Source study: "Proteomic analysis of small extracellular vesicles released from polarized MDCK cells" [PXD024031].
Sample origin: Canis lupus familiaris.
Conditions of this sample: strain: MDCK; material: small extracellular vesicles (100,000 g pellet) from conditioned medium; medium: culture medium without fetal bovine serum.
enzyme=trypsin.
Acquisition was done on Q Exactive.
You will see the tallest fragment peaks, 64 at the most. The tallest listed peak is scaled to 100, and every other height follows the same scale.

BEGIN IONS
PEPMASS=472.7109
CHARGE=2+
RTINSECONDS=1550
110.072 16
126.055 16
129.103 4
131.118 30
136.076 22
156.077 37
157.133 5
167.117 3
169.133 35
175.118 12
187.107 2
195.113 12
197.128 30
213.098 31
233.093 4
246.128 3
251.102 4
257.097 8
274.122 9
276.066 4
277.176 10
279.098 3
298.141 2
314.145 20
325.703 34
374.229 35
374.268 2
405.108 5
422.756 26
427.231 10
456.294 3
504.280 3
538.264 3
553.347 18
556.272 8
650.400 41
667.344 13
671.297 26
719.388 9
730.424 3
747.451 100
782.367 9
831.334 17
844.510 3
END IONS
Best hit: LC(+57.02)DELTGH
Match probability: 0.99
Mods: carbamidomethylation on C2; Elemental formula: C38H61N11O15S; Explained intensity: 27%; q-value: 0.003; Measured neutral mass: 943.407 Da; Specificity: one end was not made by the enzyme
Labelled peaks: 110.072 [imm. H], 156.077 [y1], 213.098 [y2], 246.128 [a2], 274.122 [b2], 314.145 [y3], 405.108 [int. C(+57.02)DE], 427.231 [y4], 538.264 [y5-H2O], 556.272 [y5], 671.297 [y6], 831.334 [y7]